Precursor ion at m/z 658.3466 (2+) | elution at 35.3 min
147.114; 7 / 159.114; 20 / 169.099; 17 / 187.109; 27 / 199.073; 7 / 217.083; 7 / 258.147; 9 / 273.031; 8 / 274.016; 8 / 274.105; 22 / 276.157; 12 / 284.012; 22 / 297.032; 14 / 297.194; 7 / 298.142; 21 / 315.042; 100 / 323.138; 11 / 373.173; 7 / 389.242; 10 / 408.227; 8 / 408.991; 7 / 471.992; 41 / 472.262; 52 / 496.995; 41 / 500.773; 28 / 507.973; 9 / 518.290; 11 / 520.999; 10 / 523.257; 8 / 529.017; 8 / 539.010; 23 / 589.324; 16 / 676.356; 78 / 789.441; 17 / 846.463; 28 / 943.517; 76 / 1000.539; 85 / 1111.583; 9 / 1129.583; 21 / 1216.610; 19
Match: VSEGPGLSAEIEK
Estimated probability: 0.99
Mods: none
Molecular formula: C56H94N14O22
Calculated monoisotopic mass: 1314.6667 Da
Precursor mass error: +9.1 ppm
Share of listed intensity explained: 64%
Source protein: Protein tyrosine phosphatase domain-containing protein 1 (PTPDC1, A2A3K4)
Position in protein: 310-322
Assignments: 147.11 y1 | 159.11 a2 | 169.10 b2-18 | 187.11 b2 | 199.07 internal SE-18 | 217.08 internal SE | 258.15 y2-18 | 274.11 internal SEG | 276.16 y2 | 298.14 b3-18 | 373.17 b4 | 389.24 y3 | 472.26 y9^2+ | 500.77 y10^2+ | 518.29 y4 | 589.32 y5 | 676.36 y6 | 789.44 y7 | 846.46 y8 | 943.52 y9 | 1000.54 y10 | 1129.58 y11 | 1216.61 y12

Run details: Species: Homo sapiens. The experiment used HCD for fragmentation.